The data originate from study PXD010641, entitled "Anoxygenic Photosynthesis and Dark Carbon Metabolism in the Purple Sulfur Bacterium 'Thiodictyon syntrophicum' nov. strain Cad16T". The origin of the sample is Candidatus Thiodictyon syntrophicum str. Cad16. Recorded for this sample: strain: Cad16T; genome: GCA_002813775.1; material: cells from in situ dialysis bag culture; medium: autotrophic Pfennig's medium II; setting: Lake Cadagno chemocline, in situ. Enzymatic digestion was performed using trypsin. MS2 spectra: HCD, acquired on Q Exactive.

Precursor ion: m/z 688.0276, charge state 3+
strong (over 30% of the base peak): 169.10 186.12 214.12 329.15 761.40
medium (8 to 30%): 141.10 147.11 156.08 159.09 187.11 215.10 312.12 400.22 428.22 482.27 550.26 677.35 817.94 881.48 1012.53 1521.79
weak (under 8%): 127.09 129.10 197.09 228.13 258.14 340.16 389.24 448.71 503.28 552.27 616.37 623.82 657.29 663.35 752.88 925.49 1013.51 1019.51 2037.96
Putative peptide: NVDVIPAGNGIMHQINLEK
ID confidence: 0.99
Alternatives: -
Calculated monoisotopic mass: 2061.0677 Da; Matched intensity: 85%; Bonds covered: 11 of 18; Protein: aconitate hydratase (THSYN_26575, A0A2K8UGA2); Location: 161-179; Species: Candidatus Thiodictyon; Precursor neutral mass: 2061.061 Da; Stretches of unproven order: N1-V2, P6-A7, G8-I11, H13-Q14, L17-E18
Fragment ions: a2 at 186.12 | y14++ at 761.40 | b3 at 329.15 | b2 at 214.12 | internal PA at 169.10 | b4 at 428.22 | y14 at 1521.79 | internal PA-CO at 141.10 | internal VD at 215.10 | y8 at 1012.53 | y7 at 881.48 | y15++ at 817.94 | internal VD-CO at 187.11 | b3-NH3 at 312.12 | y12++ at 677.35 | a4 at 400.22 | y1 at 147.11 | internal IN at 228.13 | y14-NH3++ at 752.88 | y5 at 616.37 | y1-H2O at 129.10 | y3 at 389.24 | y2-H2O at 258.14 | b2-NH3 at 197.09 | y4 at 503.28 | internal PAGN at 340.16